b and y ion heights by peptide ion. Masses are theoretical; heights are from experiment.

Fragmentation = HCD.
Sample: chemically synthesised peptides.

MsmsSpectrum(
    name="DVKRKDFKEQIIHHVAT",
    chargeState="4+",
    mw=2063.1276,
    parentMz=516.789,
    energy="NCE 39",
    MZ=[120.066,191.103,215.103,314.200,371.714,427.230,445.248,463.261,499.299,500.956,509.296,546.642,564.289,573.817,592.329,617.351,625.351,627.394,637.846,677.373,694.388,742.421,750.930,819.460,887.989,889.489,1017.584,1146.627,1274.685,1387.769,1500.853],
    h=[100,26,6,7,9,13,10,4,11,2,22,39,14,14,8,2,2,9,35,7,46,46,48,84,3,6,5,3,3,2,3],
    annotation=["y1","y2","b2","b5^2","b6^2","y4","b7^2","b11^3","b4","b12^3","b8^2","b13^3","y5","b9^2","b14^3","y15^3","b15^3","b5","b10^2","y6","b11^2","b6","b12^2","b13^2","b14^2","b7","b8","b9","b10","b11","b12"]
)

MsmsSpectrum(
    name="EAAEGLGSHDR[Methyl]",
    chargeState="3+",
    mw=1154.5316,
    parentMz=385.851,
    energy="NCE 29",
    MZ=[189.135,201.087,221.114,264.630,293.141,304.162,349.683,378.193,441.220,442.715,478.233,528.253,585.274,698.358,755.379,884.422],
    h=[19,26,17,13,45,16,19,50,21,11,11,20,100,7,23,1],
    annotation=["y1","b2","y3^2","y4^2","y5^2","y2","y6^2","y7^2","y3","y8^2","y9^2","y4","y5","y6","y7","y8"]
)

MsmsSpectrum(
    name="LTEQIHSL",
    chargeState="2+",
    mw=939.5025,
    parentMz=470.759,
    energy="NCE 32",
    MZ=[110.071,132.102,215.139,219.134,356.193,414.217,469.277,472.240,597.336,726.378,809.415,827.426],
    h=[41,30,48,19,100,7,27,14,20,59,21,72],
    annotation=["immonium H","y1","b2","y2","y3","y7^2","y4","b4","y5","y6","b7","y7"]
)

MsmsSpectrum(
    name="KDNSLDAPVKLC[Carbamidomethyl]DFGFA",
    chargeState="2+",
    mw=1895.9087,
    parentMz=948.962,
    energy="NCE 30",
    MZ=[237.123,244.129,294.145,358.172,441.213,445.204,558.288,591.330,671.345,673.315,716.271,728.859,744.352,802.393,829.355,830.904,841.405,904.438,940.473,957.450,1056.518,1068.568,1153.571,1181.652,1224.608,1339.635,1341.683,1456.710],
    h=[28,26,8,18,13,8,36,10,18,100,8,59,92,15,10,23,8,51,87,46,5,18,67,15,36,15,5,8],
    annotation=["y2","b2","y3","b3","y4","b4","b5","b11^2","b12^2","b6","y6","b13^2","b7","b14^2","y7","b15^2","b8","b16^2","b9","y8","y9","b10","y10","b11","y11","y12","b12","b13"]
)

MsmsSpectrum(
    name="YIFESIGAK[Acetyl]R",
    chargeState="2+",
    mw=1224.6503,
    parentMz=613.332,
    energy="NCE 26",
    MZ=[175.119,277.155,345.224,416.262,424.223,473.283,475.259,553.266,586.367,640.298,673.399,802.442,949.510,1062.594],
    h=[3,39,3,6,8,43,12,5,16,3,46,30,100,3],
    annotation=["y1","b2","y2","y3","b3","y4","y8^2","b4","y5","b5","y6","y7","y8","y9"]
)

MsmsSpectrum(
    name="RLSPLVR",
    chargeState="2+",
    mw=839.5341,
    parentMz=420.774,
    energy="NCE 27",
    MZ=[175.119,227.642,270.192,357.224,484.324,567.361,571.356,666.430,684.440],
    h=[100,4,4,8,14,58,26,62,34],
    annotation=["y1","b4^2","b2","b3","y4","b5","y5","b6","y6"]
)

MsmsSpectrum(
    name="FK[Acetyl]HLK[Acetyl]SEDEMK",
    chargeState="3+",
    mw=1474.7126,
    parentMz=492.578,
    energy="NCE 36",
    MZ=[147.113,228.124,278.153,318.181,369.719,407.196,413.235,455.240,477.756,522.223,535.269,568.324,579.777,651.265,664.829,738.297,738.430,825.462,908.403,954.504,1021.487,1069.531,1198.574],
    h=[50,3,57,16,7,13,6,100,3,22,5,28,14,12,14,50,21,5,18,3,12,8,3],
    annotation=["y1","b3^2","y2","b2","b5^2","y3","b6^2","b3","b7^2","y4","b8^2","b4","y9^2","y5","y10^2","y6","b5","b6","y7","b7","y8","b8","b9"]
)

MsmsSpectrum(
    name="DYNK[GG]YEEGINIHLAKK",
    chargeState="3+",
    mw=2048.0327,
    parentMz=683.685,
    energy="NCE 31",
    MZ=[147.113,275.208,279.098,298.698,318.143,346.245,355.240,393.140,412.261,459.329,468.803,497.314,561.835,596.388,626.356,635.278,707.888,709.472,795.863,798.342,823.515,828.957,885.979,927.384,936.599,993.620,1056.427,1113.448,1122.663,1251.706,1414.769],
    h=[29,13,26,7,2,21,3,11,15,22,6,26,22,39,32,19,100,17,3,7,42,37,45,4,5,21,4,6,15,8,7],
    annotation=["y1","y2","b2","y5^2","b4^2","y3","y6^2","b3","y7^2","y4","y8^2","y9^2","y10^2","y5","y11^2","b4","y12^2","y6","b12^2","b5","y7","y13^2","y14^2","b6","y8","y9","b7","b8","y10","y11","y12"]
)

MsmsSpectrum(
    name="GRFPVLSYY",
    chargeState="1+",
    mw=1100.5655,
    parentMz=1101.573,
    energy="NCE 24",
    MZ=[214.130,361.198,670.404,741.382,757.436,888.450,920.499],
    h=[17,50,22,37,26,51,100],
    annotation=["b2","b3","b6","y6","b7","y7","b8"]
)

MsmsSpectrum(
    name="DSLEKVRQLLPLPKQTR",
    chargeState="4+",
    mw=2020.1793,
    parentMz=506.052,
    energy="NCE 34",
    MZ=[175.119,203.066,266.664,276.167,315.190,316.150,404.225,414.732,420.259,445.193,450.617,478.762,483.640,497.296,526.339,532.320,535.304,569.353,591.846,607.047,629.373,636.058,640.372,696.914,742.457,839.510],
    h=[10,26,2,6,100,6,42,4,28,4,6,6,12,8,28,28,28,56,42,34,94,4,16,8,4,20],
    annotation=["y1","b2","y4^2","y2","y5^2","b3","y3","b7^2","y7^2","b4","y11^3","b8^2","y12^3","b13^3","y13^3","y4","b9^2","y14^3","b10^2","y15^3","y5","y16^3","b11^2","b12^2","y6","y7"]
)

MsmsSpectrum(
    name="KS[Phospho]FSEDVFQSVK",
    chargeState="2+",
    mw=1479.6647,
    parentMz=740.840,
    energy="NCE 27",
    MZ=[147.113,246.181,296.101,333.213,461.272,608.340,707.409,774.271,822.436,873.339,951.478,1038.510,1185.579,1352.577],
    h=[59,26,29,50,26,53,53,24,53,21,15,59,100,35],
    annotation=["y1","y2","b2","y3","y4","y5","y6","b6","y7","b7","y8","y9","y10","y11"]
)

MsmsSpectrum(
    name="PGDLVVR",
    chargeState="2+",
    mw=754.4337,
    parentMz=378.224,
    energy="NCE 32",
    MZ=[155.081,175.119,270.108,274.187,373.256,383.193,486.340,601.367,658.388],
    h=[10,49,18,8,11,4,43,24,100],
    annotation=["b2","y1","b3","y2","y3","b4","y4","y5","y6"]
)

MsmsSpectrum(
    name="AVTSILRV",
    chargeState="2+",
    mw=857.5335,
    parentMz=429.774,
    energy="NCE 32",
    MZ=[118.086,171.113,272.160,274.187,371.235,387.271,500.355,587.388,688.435,787.504],
    h=[5,21,2,3,8,16,17,32,100,2],
    annotation=["y1","b2","b3","y2","b7^2","y3","y4","y5","y6","y7"]
)

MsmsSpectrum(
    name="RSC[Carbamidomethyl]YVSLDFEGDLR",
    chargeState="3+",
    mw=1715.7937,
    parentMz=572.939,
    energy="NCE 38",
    MZ=[175.119,202.589,244.140,288.203,377.171,403.230,404.171,460.251,567.234,589.294,666.303,736.362,753.335,851.389,866.419,981.446,1051.505,1128.514],
    h=[36,3,2,100,7,3,30,28,43,29,23,41,26,30,5,30,8,1],
    annotation=["y1","b3^2","b2","y2","b6^2","y3","b3","y4","b4","y5","b5","y6","b6","y7","b7","b8","y9","b9"]
)